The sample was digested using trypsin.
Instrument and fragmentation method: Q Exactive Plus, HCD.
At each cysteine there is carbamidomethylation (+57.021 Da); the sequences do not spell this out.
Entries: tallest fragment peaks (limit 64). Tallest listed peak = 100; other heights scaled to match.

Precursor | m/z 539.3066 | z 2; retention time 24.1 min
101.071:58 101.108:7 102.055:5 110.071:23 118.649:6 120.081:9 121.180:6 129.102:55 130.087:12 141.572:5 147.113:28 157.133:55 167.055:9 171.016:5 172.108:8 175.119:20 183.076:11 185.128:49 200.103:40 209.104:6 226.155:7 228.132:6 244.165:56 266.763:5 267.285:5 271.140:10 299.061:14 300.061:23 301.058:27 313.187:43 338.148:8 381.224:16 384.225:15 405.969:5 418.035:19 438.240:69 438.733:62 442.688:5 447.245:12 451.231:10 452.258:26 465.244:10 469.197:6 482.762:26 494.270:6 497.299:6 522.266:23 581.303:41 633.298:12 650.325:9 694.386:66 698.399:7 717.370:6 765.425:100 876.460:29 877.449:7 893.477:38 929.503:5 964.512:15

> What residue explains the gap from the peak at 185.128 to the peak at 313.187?
The step is 128.059; glutamine (Q) has residue mass 128.059 and matches it.

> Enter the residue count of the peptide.
The peptide has 10 residues.

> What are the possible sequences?
- LAQALEAHPK: 99%

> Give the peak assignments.
101.07 immonium Q, 101.11 immonium K, 102.06 immonium E, 110.07 immonium H, 129.10 y(1)-H2O, 130.09 y(1)-NH3, 147.11 y(1), 157.13 a(2), 172.11 internal-AQ-CO, 185.13 b(2), 200.10 internal-AQ, 209.10 internal-AH, 226.16 y(2)-H2O, 244.17 y(2), 271.14 internal-AQA, 313.19 b(3), 338.15 internal-EAH, 381.22 y(3), 384.23 b(4), 438.24 y(8)-H2O^2, 438.73 y(8)-NH3^2, 447.25 y(8)^2, 451.23 internal-LEAH, 452.26 y(4), 482.76 y(9)^2, 581.30 y(5), 694.39 y(6), 765.43 y(7), 876.46 y(8)-NH3, 893.48 y(8), 964.51 y(9)

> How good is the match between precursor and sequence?
The calculated m/z comes out at 539.3062, for an error of +0.7 ppm.